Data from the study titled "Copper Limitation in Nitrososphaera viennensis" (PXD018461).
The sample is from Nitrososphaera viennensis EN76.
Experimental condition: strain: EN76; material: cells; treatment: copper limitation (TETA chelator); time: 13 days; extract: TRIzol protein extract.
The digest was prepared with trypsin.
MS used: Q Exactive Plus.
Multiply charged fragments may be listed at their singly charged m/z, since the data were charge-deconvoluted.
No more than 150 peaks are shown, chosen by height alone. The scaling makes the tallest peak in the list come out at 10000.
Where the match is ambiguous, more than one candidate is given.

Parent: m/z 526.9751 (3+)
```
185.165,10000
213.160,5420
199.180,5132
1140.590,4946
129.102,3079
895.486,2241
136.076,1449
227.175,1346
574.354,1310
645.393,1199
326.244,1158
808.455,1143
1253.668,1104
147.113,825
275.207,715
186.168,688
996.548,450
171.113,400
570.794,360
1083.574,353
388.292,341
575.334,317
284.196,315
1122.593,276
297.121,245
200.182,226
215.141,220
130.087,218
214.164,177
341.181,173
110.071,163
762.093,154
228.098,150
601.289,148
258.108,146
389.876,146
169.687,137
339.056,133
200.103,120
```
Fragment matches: 129.10 y1-H2O | 130.09 y1-NH3 | 136.08 imm(Y) | 147.11 y1 | 171.11 int. IG | 185.17 a2 | 186.17 a2 isotope | 199.18 int. LI-CO | 200.18 int. LI-CO isotope | 213.16 b2 | 214.16 b2 isotope | 227.18 int. LI | 258.11 int. AGE | 275.21 y2 | 284.20 int. LIG | 326.24 b3 | 388.29 y3 | 570.79 y11^2+ | 574.35 y5 | 645.39 y6 | 808.46 y7 | 895.49 y8 | 996.55 y9 | 1083.57 y10 | 1122.59 y11-H2O | 1140.59 y11 | 1253.67 y12
Shortlist:
1. IVLIGSTSYAGEIKK (almost certain, 99%)
Calculated monoisotopic mass: 1577.9029 Da
Precursor error: +0.4 ppm
Explained intensity: 96%
Bond coverage: 12 of 14
Protein: Phosphoenolpyruvate carboxykinase (ATP) (pckA, A0A060HP76)
Residues: 180-194
Organism: Nitrososphaera viennensis
Precursor neutral mass: 1577.903 Da
Stretches of unproven order: I1-V2, G11-E12